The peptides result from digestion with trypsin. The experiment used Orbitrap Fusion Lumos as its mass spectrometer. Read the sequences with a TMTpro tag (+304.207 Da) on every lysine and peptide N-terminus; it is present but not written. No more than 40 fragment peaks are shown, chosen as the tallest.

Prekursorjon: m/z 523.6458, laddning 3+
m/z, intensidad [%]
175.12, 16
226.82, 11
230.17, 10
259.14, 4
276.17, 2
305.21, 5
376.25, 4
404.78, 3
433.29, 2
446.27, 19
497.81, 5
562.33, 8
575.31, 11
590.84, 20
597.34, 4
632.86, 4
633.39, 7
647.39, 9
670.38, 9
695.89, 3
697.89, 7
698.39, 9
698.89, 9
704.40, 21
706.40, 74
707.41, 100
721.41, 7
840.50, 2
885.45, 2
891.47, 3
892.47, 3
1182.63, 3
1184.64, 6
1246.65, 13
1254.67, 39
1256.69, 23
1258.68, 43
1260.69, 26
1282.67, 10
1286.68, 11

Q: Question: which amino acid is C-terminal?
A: R, arginine.

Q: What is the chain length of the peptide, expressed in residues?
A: The peptide is 9 residues long.

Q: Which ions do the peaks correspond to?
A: y1 = 175.12 | y2 = 276.17 | y4 = 446.27 | y5 = 575.31 | y8 2+ = 597.34 | b1 = 376.25 | b2 2+ = 404.78 | b3 2+ = 433.29 | b4 2+ = 497.81 | b5 2+ = 562.33 | b6 2+ = 590.84 | b7 2+ = 647.39 | y2-NH3 = 259.14 | whole tag = 305.21

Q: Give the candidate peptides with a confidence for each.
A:
1. AKGEEGLTR [0.99]

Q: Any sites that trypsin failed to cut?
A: 1, located after K2.

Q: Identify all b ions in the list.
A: b1, b2, b3, b4, b5, b6 and b7.